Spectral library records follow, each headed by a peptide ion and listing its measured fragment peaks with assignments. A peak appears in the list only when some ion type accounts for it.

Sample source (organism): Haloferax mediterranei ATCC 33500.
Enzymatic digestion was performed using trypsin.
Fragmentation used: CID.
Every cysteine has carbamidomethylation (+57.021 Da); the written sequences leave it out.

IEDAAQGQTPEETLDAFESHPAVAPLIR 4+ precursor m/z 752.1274
{70.065, 527} immonium P, {72.078, 125} immonium V, {84.044, 187} immonium E-H2O, {86.096, 999} immonium L/I
{101.070, 313} immonium Q, {102.054, 260} immonium E, {110.071, 174} immonium H, {175.118, 243} y1
{186.086, 103} int QG, {199.105, 220} int TP, {215.140, 269} a2, {225.097, 83} int SH
{227.100, 178} int PE, {243.134, 368} b2, {287.133, 92} int GQT, {356.145, 220} int PEE
{358.160, 283} b3, {386.165, 91} int DAAQ, {387.149, 180} int EDAA, {429.199, 217} b4
{457.189, 118} int TPEE, {487.302, 131} y9^2+, {500.235, 122} b5, {530.823, 98} y10^2+
{569.375, 139} y5, {628.291, 136} b6, {668.450, 224} y6, {685.310, 152} b7
{698.026, 458} y19^3+, {698.362, 955} y19^3+ iso1, {704.386, 154} y13^2+, {704.891, 195} y13^2+ iso1
{731.704, 267} y20^3+, {761.904, 575} y14^2+, {813.385, 98} b8, {836.534, 390} y8
{868.980, 154} y16^2+, {933.484, 111} y17^2+, {1046.530, 525} y19^2+
Confidence: 0.99

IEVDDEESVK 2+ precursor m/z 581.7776
{72.081, 193} immonium V, {84.081, 235} immonium K-NH3, {86.096, 602} immonium L/I, {215.139, 246} a2
{243.132, 999} b2, {314.205, 29} a3, {330.129, 63} int VDD, {342.201, 106} b3
{460.720, 105} y8^2+, {462.247, 133} y4, {489.146, 43} int DDEE, {706.323, 99} y6
{803.331, 36} y7-H2O, {821.351, 327} y7, {920.417, 725} y8, {1049.455, 229} y9
Confidence: 0.99